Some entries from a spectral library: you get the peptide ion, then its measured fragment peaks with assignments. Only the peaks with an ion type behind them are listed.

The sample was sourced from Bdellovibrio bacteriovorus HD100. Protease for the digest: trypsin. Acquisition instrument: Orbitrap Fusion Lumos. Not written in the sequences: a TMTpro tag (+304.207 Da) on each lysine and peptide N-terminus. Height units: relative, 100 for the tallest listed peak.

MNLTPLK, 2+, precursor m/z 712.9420
305.214	11	intact tag
408.260	10	a1+
436.255	23	b1+
451.319	38	y1+
522.304	2	a2+
550.297	27	b2+
564.404	5	y2+
635.385	14	a3+
661.455	100	y3+
663.380	35	b3+
704.429	11	parent-NH3++
736.433	6	a4+
744.494	4	y4-H2O+
746.417	4	b4-H2O+
762.503	25	y4+
764.428	61	b4+
875.586	7	y5+
946.569	2	a6+
974.560	11	b6+
989.629	11	y6+
Estimated probability: 99%

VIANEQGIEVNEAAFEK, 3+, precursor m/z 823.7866
214.118	8	internal VN
226.082	5	internal NE-H2O
243.134	6	internal IE
244.092	32	internal NE
297.120	10	internal ANE-H2O
299.171	4	internal IAN
300.155	13	internal GIE
305.214	17	intact tag
315.130	29	internal ANE
325.150	10	internal EVN-H2O
343.161	16	internal EVN
376.287	10	a1+
386.167	7	internal NEAA
404.282	50	b1+
428.213	8	internal IANE
451.319	90	y1+
499.782	10	y6++
517.366	67	b2+
580.362	92	y2+
588.403	56	b3+
702.446	61	b4+
727.430	100	y3+
780.460	4	y4-H2O+
798.466	62	y4+
803.492	6	a5+
831.488	59	b5+
869.504	44	y5+
931.556	5	a6+
959.546	47	b6+
998.546	18	y6+
999.546	23	b7-NH3+
1016.568	87	b7+
1101.660	9	a8+
1112.590	25	y7+
1129.652	33	b8+
1211.661	5	y8+
1241.674	4	b9-NH3+
1258.695	29	b9+
1340.709	4	y9+
1357.767	14	b10+
Estimated probability: 99%

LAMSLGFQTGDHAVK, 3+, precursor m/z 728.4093
110.071	35	imm(H)
209.103	7	internal HA
305.214	23	intact tag
379.745	40	y4++
390.302	20	a1+
418.298	44	b1+
451.319	100	y1+
465.769	17	y6++
489.335	37	b2+
507.287	7	y7-H2O++
516.291	17	y7++
550.388	94	y2+
571.315	8	y8-H2O++
571.808	14	y8-NH3++
620.374	36	b3+
621.425	79	y3+
682.365	13	y10++
689.395	19	b4-H2O+
707.407	61	b4+
722.408	22	parent-H2O+++
722.736	32	parent-NH3+++
758.483	37	y4+
781.900	39	b12++
802.480	11	b5-H2O+
808.911	11	b13-NH3++
817.417	30	b13++
820.493	39	b5+
866.952	19	b14++
873.512	10	y5+
877.512	79	b6+
883.465	18	y14++
930.532	24	y6+
996.580	12	a7+
1014.549	43	y7-NH3+
1024.575	31	b7+
1031.579	28	y7+
1142.616	9	y8-NH3+
1152.634	20	b8+
1363.733	13	y10+
1425.735	41	b11+
Estimated probability: 99%